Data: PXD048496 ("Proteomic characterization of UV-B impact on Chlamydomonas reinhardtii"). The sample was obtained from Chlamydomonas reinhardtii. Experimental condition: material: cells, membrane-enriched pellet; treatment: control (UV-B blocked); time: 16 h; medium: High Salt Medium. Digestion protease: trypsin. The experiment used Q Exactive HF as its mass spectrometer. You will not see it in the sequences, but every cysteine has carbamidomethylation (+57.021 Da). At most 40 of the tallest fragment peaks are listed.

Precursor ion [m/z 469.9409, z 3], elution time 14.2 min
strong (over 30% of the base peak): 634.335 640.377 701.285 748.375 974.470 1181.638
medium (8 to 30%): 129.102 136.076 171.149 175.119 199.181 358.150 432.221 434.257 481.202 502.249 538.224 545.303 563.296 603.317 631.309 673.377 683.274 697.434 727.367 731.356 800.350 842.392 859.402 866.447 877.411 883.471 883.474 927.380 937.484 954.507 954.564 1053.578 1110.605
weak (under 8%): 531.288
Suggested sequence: LLAGVAPSAERPAR - high, 90%
Modifications: none | Chemical formula: C61H106N20O18 | Theoretical neutral mass: 1406.7994 Da | Precursor error: +1.0 ppm | Share of listed intensity explained: 29% | Backbone bonds with an ion: 6 of 13 | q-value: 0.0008 | Source protein: S-adenosylmethionine-dependent methyltransferase domain-containing protein (CHLRE_09g407900v5, A0A2K3DFD6) | Protein positions: 184-197 | Neutral mass: 1406.801 Da
Assigned peaks:
175.119,y1
199.181,a2
866.447,y8-NH3
883.474,y8
937.484,y9-NH3
954.507,y9
1053.578,y10
1110.605,y11
1181.638,y12
Probable second peptide in the scan: VVYGHLDDPENAEMKR (4+, m/z 468.98): y3 434.257, y4 563.296, y5 634.335, y6 748.375, y8 974.470